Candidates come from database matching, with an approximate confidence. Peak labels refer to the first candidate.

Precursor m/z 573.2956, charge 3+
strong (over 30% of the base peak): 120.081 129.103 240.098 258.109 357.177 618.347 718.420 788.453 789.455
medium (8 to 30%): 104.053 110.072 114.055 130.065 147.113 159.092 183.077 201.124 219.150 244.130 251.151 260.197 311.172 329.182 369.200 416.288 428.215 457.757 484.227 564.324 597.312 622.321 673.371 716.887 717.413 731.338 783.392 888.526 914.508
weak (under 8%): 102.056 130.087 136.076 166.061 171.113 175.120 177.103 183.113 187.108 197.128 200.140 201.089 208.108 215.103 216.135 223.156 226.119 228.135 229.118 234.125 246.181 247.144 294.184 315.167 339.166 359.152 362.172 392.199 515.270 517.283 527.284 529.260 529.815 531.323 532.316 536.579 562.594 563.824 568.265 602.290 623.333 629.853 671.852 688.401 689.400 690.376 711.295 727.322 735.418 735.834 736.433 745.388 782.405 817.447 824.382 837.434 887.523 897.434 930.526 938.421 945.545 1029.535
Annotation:
mz,ion
102.06,a1
120.08,imm(F)
175.12,y1
200.14,y3-NH3++
201.12,a2
229.12,b2
457.76,y8++
515.27,y9++
531.32,y4
622.32,y11++
671.85,y12++
689.40,y6
745.39,y13++
817.45,y7
914.51,y8
1029.54,y9
Proposed sequence: EVFVDVDPQASDKLR, confident
PTMs: none
Molecular formula: C75H120N20O26
Error: -1.9 ppm
Explained intensity: 14%
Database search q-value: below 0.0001
Source protein: Protein arginine methyltransferase NDUFAF7, mitochondrial (Ndufaf7, Q9CWG8)
Protein positions: 230-244
Precursor neutral mass: 1716.865 Da
Likely also present: LHTDDELNWLDHGR (3+, m/z 574.27): b2 251.15, y3 369.20, y4 484.23, y5 597.31, b6 711.30, y6 783.39, b7 824.38, y7 897.43, b8 938.42

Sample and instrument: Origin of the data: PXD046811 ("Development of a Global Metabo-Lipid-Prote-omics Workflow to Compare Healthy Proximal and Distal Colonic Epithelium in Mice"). Sample: Mus musculus. The digestion used trypsin. Tandem mass spectra were obtained on Q Exactive HF-X by means of HCD fragmentation.